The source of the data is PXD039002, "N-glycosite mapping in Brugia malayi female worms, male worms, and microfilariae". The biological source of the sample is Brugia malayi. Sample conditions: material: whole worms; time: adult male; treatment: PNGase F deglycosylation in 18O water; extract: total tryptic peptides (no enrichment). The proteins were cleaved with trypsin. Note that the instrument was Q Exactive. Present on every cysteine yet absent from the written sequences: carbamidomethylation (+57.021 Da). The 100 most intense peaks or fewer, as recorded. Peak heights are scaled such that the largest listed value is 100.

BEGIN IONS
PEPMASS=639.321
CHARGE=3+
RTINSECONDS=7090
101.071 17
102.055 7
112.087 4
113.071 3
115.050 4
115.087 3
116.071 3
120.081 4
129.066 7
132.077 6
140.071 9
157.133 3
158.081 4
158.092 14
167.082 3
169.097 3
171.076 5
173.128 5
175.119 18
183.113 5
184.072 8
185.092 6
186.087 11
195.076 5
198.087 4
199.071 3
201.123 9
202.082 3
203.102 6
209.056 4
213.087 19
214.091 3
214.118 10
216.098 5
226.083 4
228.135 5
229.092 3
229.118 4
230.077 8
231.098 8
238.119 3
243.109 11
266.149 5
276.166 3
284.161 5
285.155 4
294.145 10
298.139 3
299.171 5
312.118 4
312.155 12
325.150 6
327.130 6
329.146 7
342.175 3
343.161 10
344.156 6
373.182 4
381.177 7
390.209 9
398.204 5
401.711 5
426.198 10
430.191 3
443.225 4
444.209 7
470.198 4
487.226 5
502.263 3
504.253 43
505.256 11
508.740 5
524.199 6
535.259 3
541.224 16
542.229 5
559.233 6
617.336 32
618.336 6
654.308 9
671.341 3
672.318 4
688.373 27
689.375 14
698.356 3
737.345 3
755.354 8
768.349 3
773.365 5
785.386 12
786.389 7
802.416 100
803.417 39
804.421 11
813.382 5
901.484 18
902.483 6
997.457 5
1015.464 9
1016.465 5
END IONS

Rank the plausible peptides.
ETVNDLTNQVNAINNTR
Conf.: 99%
Lower-ranked matches: none

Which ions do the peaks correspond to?
y1 +R = 175.119, y2 +T = 276.166, y3 +N = 390.209, y4 +N = 504.253, y5 +I = 617.336, y6 +A = 688.373, y7 +N = 802.416, y7 2+ = 401.711, y8 +V = 901.484, b2 +ET = 231.098, b4 +VN = 444.209, b5 +D = 559.233, b6 +L = 672.318, b7 +T = 773.365, b9 +NQ = 1015.464, y1-NH3 = 158.092, y3-NH3 = 373.182, y4-NH3 = 487.226, y6-NH3 = 671.341, y7-NH3 = 785.386, b2-H2O = 213.087, b3-H2O = 312.155, b4-H2O = 426.198, b5-H2O = 541.224, b6-H2O = 654.308, b7-H2O = 755.354, b9-H2O = 997.457, a1 = 102.055, a2 = 203.102, internal-TV-CO = 173.128, internal-TV-H2O = 183.113, internal-NA = 186.087, internal-TN-H2O = 198.087, internal-TV = 201.123, internal-ND-CO = 202.082, internal-VN = 214.118, internal-TN = 216.098, internal-QV = 228.135, internal-NN = 229.092, internal-DL = 229.118, internal-ND = 230.077, internal-NQ = 243.109, internal-VNA = 285.155, internal-NAI = 299.171, internal-VND = 329.146, internal-NQV = 342.175, internal-NDL = 343.161, internal-TNQ = 344.156, internal-TVND = 430.191, internal-TNQV = 443.225, Imm-Q = 101.071, Imm-R-NH3 = 112.087, b2-H2O iso1 = 214.091, y4 iso1 = 505.256, b5-H2O iso1 = 542.229, y5 iso1 = 618.336, y6 iso1 = 689.375, y7-NH3 iso1 = 786.389, y7 iso1 = 803.417, y7 iso2 = 804.421, y8 iso1 = 902.483, b9 iso1 = 1016.465